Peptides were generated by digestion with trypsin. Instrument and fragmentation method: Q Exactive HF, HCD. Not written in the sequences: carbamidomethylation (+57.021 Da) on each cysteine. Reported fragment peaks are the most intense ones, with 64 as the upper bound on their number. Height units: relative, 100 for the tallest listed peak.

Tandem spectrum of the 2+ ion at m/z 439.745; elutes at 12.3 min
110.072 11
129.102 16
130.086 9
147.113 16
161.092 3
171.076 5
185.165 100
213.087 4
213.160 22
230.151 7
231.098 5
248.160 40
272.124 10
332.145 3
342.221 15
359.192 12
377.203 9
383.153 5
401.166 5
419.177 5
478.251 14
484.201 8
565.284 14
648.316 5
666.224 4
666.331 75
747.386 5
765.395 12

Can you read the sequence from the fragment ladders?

The neutral mass calculated from the precursor m/z 439.745 and charge 2+ is 877.475 Da.

From a start of water plus a proton (19.018), the y ions read from the C-terminal end:
y1 147.113: +128.095 = K
y2 248.160: +101.047 = T
y3 377.203: +129.043 = E
y4 478.251: +101.048 = T
y5 565.284: +87.033 = S
y6 666.331: +101.047 = T
y7 765.395: +99.064 = V
Gap from the last y ion to MH+: 113.09 = L/I

Calculated mass 877.476 Da; matched peptide LVTSTETK. The ladders do not distinguish L from I.

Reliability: very strong, 99%
Peak assignments: a2 (185.165); y6 (666.331); y2 (248.160); b2 (213.160); y1-H2O (129.102); y1 (147.113); y5 (565.284); y4 (478.251); y3-H2O (359.192); y7 (765.395); y3 (377.203); y1-NH3 (130.086); y2-H2O (230.151); y6-H2O (648.316); int. TE (231.098); int. TSTE (419.177); y7-H2O (747.386); int. TE-H2O (213.087); int. TET (332.145)